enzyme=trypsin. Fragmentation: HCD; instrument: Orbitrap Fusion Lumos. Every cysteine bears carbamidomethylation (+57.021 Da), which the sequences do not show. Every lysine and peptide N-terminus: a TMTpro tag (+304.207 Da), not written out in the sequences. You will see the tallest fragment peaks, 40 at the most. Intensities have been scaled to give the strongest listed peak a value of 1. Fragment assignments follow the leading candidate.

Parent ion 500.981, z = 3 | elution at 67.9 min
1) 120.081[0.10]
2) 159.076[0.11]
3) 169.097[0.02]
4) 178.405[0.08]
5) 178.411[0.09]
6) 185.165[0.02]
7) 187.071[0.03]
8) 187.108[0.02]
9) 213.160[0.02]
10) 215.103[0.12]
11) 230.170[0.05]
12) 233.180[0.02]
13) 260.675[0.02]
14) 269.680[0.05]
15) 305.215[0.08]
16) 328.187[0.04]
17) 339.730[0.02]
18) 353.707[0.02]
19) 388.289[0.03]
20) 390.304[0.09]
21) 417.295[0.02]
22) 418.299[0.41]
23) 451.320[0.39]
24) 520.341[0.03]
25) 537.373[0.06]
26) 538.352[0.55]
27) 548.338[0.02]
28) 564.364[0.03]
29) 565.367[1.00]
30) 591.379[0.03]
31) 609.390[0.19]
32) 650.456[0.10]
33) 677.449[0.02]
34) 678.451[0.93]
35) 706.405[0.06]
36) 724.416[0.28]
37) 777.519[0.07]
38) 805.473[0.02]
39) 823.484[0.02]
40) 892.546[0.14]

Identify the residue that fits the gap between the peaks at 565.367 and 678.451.
Between the peaks lies a gap of 113.084, matching leucine or isoleucine (L/I), for which the residue mass is 113.084.

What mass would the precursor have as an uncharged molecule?
1499.921 Da, which is the difference m/z − 1.00728 multiplied by 3.

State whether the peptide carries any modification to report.
No, there is none to report.

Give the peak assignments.
451.320  y1+ +K
538.352  y2+ +S
269.680  y2++
609.390  y3+ +A
724.416  y4+ +D
823.484  y5+ +V
418.299  b1+ +I
565.367  b2+ +F
678.451  b3+ +L
777.519  b4+ +V
892.546  b5+ +D
520.341  y2-H2O+
260.675  y2-H2O++
591.379  y3-H2O+
706.405  y4-H2O+
353.707  y4-H2O++
805.473  y5-H2O+
390.304  a1+
537.373  a2+
650.456  a3+
159.076  internal AS
185.165  internal LV-CO
187.071  internal DA
187.108  internal VD-CO
213.160  internal LV
215.103  internal VD
328.187  internal LVD
120.081  imm(F)
305.215  tag ion

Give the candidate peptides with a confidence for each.
1) IFLVDASK (prob. 99%)